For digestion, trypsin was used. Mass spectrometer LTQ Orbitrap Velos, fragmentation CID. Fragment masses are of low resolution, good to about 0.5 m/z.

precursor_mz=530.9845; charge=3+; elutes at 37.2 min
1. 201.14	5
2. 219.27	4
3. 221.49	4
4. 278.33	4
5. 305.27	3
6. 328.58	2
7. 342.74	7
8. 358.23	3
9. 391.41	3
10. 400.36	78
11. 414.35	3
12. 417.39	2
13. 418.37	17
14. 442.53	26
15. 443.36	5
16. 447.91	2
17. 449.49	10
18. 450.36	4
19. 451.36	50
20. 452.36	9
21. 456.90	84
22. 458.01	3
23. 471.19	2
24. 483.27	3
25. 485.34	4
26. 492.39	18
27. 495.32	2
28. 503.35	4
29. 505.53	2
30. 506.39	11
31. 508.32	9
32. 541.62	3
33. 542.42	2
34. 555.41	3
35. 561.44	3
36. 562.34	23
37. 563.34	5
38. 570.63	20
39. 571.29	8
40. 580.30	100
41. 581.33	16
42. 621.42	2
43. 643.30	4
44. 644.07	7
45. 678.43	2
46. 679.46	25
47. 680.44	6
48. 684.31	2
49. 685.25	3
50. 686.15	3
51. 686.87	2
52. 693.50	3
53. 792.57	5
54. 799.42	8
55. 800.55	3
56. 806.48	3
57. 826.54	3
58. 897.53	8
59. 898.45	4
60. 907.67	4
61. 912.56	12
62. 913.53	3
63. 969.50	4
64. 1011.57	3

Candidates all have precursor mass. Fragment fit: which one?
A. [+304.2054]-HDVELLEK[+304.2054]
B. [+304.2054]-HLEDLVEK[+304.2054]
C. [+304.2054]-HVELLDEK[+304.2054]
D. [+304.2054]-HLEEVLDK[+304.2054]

[+304.2054]-HLEDLVEK[+304.2054], listed as B.

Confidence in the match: very high
Peak identities:
451.36,y1
580.30,y2
679.46,y3
792.57,y4
907.67,y5
555.41,b2
342.74,b3++
799.42,b4
400.36,b4++
912.56,b5
456.90,b5++
1011.57,b6
506.39,b6++
570.63,b7++
414.35,a1
452.36,y1 isotope
581.33,y2 isotope
680.44,y3 isotope
800.55,b4 isotope
913.53,b5 isotope